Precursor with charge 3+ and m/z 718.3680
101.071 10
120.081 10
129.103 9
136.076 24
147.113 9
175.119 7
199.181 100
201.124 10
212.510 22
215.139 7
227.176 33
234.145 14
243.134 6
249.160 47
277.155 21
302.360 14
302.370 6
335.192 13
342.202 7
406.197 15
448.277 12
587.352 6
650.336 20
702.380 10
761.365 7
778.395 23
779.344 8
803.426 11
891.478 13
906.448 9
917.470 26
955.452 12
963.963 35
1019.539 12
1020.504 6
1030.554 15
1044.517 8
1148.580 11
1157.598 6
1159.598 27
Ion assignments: {"147.113": "y1 +K", "234.145": "y2 +S", "335.192": "y3 +T", "448.277": "y4 +L", "650.336": "y6 +SD", "778.395": "y7 +Q", "891.478": "y8 +I", "1019.539": "y9 +Q", "1148.580": "y10 +Q(+0.98)", "906.448": "y16^2", "963.963": "y17^2 +D", "1020.504": "y18^2 +L", "227.176": "b2 +LL", "342.202": "b3 +D", "129.103": "y1-H2O", "761.365": "y7-NH3", "955.452": "y17-NH3^2", "199.181": "a2", "215.139": "internal LT", "243.134": "internal LQ(+0.98)", "101.071": "imm Q"}
Candidates:
#1 LLDNNANHLQ(+0.98)QIQSDLTSK, 0.85
PTMs: deamidation on Q10
Chemical formula: C90H149N27O34
Theoretical neutral mass: 2152.0760 Da
Error: +2.9 ppm
Bonds covered: 12 of 18
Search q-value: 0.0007
Order not shown by the fragments: N4-L9, S14-D15

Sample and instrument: Derived from Legionella pneumophila. The enzyme used for digestion was trypsin. Spectra were acquired by HCD fragmentation; the instrument was Q Exactive.